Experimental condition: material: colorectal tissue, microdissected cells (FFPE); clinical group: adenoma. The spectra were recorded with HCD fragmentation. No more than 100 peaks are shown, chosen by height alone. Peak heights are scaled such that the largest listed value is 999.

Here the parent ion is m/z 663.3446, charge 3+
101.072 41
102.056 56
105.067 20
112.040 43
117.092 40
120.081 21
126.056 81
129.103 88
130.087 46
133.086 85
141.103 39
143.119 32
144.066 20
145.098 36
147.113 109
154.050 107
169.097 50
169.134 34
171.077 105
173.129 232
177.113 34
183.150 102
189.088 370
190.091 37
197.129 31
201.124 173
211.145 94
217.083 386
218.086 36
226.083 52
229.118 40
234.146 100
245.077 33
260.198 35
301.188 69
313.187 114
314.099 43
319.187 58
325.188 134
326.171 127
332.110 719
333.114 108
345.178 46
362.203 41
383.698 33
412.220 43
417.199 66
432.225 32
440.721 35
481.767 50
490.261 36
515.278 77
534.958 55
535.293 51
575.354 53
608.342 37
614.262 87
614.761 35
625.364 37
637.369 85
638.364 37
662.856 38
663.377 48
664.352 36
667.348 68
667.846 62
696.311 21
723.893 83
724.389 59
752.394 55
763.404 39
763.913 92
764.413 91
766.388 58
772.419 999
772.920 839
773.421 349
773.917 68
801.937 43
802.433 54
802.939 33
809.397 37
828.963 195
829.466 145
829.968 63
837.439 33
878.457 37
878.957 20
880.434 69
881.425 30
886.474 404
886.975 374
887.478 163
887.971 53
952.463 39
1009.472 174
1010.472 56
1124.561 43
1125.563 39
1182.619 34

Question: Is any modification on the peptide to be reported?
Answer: No modification to report.

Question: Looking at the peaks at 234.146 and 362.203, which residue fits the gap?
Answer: The interval measures 128.057 and matches glutamine (Q), residue mass 128.059.

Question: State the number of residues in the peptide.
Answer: It has 17 residues.

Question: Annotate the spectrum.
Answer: 147.11 is y1 +K, 234.15 is y2 +S, 362.20 is y3 +Q, 490.26 is y4 +Q, 667.35 is y11 2+, 723.89 is y12 2+ +L, 772.42 is y13 2+ +P, 828.96 is y14 2+ +L, 886.47 is y15 2+ +D, 217.08 is b2 +SE, 332.11 is b3 +D, 129.10 is y1-H2O, 130.09 is y1-NH3, 345.18 is y3-NH3, 763.40 is y13-H2O 2+, 763.91 is y13-NH3 2+, 314.10 is b3-H2O, 952.46 is b9-NH3, 189.09 is a2, 173.13 is internal IS-CO, 183.15 is internal LP-CO, 201.12 is internal IS, 211.15 is internal LP, 229.12 is internal DL, 245.08 is internal ED, 325.19 is internal PLN, 326.17 is internal DLP, 101.07 is imm. Q, 102.06 is imm. E, 190.09 is a2 isotope, 218.09 is b2 isotope, 333.11 is b3 isotope, 667.85 is y11 2+ isotope, 724.39 is y12 2+ isotope, 764.41 is y13-NH3 2+ isotope, 772.92 is y13 2+ isotope, 773.42 is y13 2+ 2nd isotope, 773.92 is y13 2+ 3rd isotope, 829.47 is y14 2+ isotope, 829.97 is y14 2+ 2nd isotope, 886.98 is y15 2+ isotope, 887.48 is y15 2+ 2nd isotope

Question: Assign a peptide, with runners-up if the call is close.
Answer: SEDLPLNISREMLQQSK, 0.99

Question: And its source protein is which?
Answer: Heat shock protein HSP 90-alpha (HSP90AA1, P07900), residues 391 to 407 (other genes whose proteins hold it: 2).

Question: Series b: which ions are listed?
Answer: b2 and b3.